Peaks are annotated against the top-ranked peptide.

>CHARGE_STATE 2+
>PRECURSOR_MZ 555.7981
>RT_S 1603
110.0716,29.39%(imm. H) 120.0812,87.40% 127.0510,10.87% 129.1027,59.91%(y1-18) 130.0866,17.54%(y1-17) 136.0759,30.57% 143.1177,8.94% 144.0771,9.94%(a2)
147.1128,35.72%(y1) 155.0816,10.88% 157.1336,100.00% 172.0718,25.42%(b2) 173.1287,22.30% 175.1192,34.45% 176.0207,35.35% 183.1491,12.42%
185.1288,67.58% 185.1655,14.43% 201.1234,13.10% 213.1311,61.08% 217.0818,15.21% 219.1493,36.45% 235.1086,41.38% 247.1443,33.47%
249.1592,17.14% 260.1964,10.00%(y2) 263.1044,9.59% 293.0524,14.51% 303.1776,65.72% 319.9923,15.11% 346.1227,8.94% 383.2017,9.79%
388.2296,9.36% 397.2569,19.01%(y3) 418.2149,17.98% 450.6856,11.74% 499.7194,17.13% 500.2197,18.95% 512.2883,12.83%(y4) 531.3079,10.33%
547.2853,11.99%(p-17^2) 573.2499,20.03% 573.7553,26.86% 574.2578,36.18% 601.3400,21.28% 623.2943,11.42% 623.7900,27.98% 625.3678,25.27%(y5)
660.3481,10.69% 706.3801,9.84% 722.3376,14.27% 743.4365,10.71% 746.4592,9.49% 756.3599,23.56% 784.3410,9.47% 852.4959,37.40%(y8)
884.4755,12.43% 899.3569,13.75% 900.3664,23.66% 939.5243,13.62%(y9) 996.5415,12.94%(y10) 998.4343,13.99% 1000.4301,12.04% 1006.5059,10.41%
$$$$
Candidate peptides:
1. NGSGGILDHIK	very strong, 99%
Theoretical neutral mass: 1109.5829 Da
Mass error: -1.1 ppm
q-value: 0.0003
Organism: Danio rerio
Observed mass: 1109.582 Da

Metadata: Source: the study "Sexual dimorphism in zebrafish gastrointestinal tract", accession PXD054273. The material is from Danio rerio. Label-free proteomics of the zebrafish gastrointestinal tract to identify proteins underlying sexual dimorphism in digestion, absorption and drug metabolism. Proteins were cut into peptides with trypsin. These are HCD spectra acquired on Q Exactive HF.